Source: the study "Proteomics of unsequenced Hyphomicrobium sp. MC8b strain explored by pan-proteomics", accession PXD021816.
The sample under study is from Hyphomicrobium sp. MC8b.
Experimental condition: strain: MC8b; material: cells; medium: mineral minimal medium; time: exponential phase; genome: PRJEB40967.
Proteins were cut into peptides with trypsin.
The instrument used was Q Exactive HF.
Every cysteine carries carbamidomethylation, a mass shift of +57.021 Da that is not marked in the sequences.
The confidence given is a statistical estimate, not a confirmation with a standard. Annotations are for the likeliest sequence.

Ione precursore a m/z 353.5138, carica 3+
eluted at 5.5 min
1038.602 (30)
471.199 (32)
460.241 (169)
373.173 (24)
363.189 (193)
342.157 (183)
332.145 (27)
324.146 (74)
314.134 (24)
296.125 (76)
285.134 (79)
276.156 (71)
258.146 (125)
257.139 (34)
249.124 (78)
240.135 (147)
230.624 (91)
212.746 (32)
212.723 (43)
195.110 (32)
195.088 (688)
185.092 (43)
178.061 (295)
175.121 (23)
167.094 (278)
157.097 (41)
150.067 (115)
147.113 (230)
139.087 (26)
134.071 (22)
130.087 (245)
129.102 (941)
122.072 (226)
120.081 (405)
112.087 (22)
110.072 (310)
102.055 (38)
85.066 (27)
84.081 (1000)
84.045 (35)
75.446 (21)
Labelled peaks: [(84.045, "immonium E-18"), (84.081, "immonium K-17"), (102.055, "immonium E"), (110.072, "immonium H"), (120.081, "immonium F"), (129.102, "y(1)-18"), (130.087, "y(1)-17"), (147.113, "y(1)"), (157.097, "int. PS-28"), (167.094, "a(2)"), (185.092, "int. PS"), (195.088, "b(2)"), (230.624, "y(4)^2"), (257.139, "int. HF-28"), (258.146, "y(2)-18"), (276.156, "y(2)"), (285.134, "int. HF"), (296.125, "int. PSE-18"), (314.134, "int. PSE"), (324.146, "b(3)-18"), (342.157, "b(3)"), (363.189, "y(3)"), (460.241, "y(4)"), (471.199, "b(4)")]
Top hit: GHFEKPSEK
Reliability: 0.99
Modifications: none; Precursor error: +0.3 ppm; Share of listed intensity explained: 82%; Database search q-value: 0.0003; Observed mass: 1057.520 Da; Order taken from the database: G1-H2